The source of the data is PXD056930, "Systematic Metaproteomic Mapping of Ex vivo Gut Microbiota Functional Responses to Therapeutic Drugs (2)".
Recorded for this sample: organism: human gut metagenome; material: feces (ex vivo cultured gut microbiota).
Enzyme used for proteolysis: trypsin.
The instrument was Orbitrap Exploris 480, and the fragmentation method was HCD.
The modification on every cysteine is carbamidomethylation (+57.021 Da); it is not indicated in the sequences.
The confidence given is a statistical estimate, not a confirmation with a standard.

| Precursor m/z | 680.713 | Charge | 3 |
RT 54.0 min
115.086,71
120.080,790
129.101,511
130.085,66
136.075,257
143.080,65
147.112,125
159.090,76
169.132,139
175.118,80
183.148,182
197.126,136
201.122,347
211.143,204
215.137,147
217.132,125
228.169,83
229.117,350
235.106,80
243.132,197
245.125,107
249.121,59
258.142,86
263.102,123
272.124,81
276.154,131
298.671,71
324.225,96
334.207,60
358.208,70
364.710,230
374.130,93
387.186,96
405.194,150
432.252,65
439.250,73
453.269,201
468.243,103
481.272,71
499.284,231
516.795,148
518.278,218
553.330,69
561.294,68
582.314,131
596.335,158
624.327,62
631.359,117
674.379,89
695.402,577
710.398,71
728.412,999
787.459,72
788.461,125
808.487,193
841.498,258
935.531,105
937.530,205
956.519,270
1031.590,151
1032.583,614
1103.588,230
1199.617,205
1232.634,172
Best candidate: VKVGDPVIEFDLPLLEEK (confident)
PTMs: none
Calculated mass: 2039.1191 Da
Matched intensity: 74%
Bonds covered: 14 of 17
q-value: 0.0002
Order not shown by the fragments: V1-K2, V3-D5
Interpreted peaks:
115.086,71 = n/a
120.080,790 = immonium F
129.101,511 = y1-H2O
130.085,66 = y1-NH3
136.075,257 = n/a
143.080,65 = n/a
147.112,125 = y1
159.090,76 = n/a
169.132,139 = int(PV-CO)
175.118,80 = n/a
183.148,182 = n/a
197.126,136 = int(PV)
201.122,347 = int(DL-CO)
211.143,204 = b2-NH3
215.137,147 = int(IE-CO)
217.132,125 = n/a
228.169,83 = b2
229.117,350 = int(DL)
235.106,80 = int(FD-CO)
243.132,197 = int(IE)
245.125,107 = n/a
249.121,59 = n/a
258.142,86 = y2-H2O
263.102,123 = int(FD)
272.124,81 = int(VGD)
276.154,131 = y2
298.671,71 = b6++
324.225,96 = int(LPL)
334.207,60 = n/a
358.208,70 = n/a
364.710,230 = y6++
374.130,93 = n/a
387.186,96 = y3-H2O
405.194,150 = y3
432.252,65 = n/a
439.250,73 = int(PVIE)
453.269,201 = int(PLLE)
468.243,103 = n/a
481.272,71 = b5-H2O
499.284,231 = b5
516.795,148 = n/a
518.278,218 = y4
553.330,69 = n/a
561.294,68 = n/a
582.314,131 = n/a
596.335,158 = b6
624.327,62 = n/a
631.359,117 = y5
674.379,89 = n/a
695.402,577 = b7
710.398,71 = y6-H2O
728.412,999 = y6
787.459,72 = n/a
788.461,125 = n/a
808.487,193 = b8
841.498,258 = y7
935.531,105 = n/a
937.530,205 = b9
956.519,270 = y8
1031.590,151 = n/a
1032.583,614 = n/a
1103.588,230 = y9
1199.617,205 = b11
1232.634,172 = y10